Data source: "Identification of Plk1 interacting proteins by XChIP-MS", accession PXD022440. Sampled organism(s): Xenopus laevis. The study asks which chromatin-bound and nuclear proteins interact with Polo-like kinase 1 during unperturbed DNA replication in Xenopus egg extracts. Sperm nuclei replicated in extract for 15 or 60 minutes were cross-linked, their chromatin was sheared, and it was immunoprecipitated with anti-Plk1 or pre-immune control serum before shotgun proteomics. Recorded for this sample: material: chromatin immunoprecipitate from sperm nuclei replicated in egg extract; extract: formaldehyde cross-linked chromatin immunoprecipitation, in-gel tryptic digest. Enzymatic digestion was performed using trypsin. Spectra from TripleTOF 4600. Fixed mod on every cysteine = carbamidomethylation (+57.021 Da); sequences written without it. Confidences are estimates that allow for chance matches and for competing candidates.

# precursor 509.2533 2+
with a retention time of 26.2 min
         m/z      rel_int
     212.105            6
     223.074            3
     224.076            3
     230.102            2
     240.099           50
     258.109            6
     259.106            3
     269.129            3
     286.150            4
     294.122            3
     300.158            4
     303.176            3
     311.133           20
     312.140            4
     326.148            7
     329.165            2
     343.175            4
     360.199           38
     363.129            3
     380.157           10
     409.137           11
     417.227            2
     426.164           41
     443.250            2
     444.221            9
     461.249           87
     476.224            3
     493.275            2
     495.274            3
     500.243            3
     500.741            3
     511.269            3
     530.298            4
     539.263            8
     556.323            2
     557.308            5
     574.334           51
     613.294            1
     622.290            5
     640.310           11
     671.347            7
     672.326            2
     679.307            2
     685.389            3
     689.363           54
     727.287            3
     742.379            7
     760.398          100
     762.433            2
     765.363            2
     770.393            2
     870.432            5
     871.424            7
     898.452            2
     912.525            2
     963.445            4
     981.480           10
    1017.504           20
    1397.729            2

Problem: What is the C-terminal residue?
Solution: R (arginine).

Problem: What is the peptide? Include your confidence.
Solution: EQADLTGQR
Probability: 0.99

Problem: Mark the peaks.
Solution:
| m/z | ion |
|---|---|
| 760.398 | y(7)+ |
| 461.249 | y(4)+ |
| 689.363 | y(6)+ |
| 574.334 | y(5)+ |
| 240.099 | b(2)-H2O+ |
| 426.164 | b(4)-H2O+ |
| 360.199 | y(3)+ |
| 311.133 | b(3)-H2O+ |
| 1017.504 | precursor+ |
| 444.221 | y(4)-NH3+ |
| 742.379 | y(7)-H2O+ |
| 671.347 | y(6)-H2O+ |
| 871.424 | y(8)-NH3+ |
| 258.109 | b(2)+ |
| 870.432 | y(8)-H2O+ |
| 557.308 | y(5)-NH3+ |
| 343.175 | y(3)-NH3+ |
| 300.158 | int ADL |
| 286.150 | y(2)-NH3+ |
| 500.741 | precursor-NH3++ |
| 303.176 | y(2)+ |
| 500.243 | precursor-H2O++ |
| 672.326 | y(6)-NH3+ |
| 556.323 | y(5)-H2O+ |

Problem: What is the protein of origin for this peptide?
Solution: Serine/threonine-protein phosphatase PGAM5, mitochondrial (pgam5, Q5FWM4), residues 113 to 121 (other genes whose proteins hold it: 1).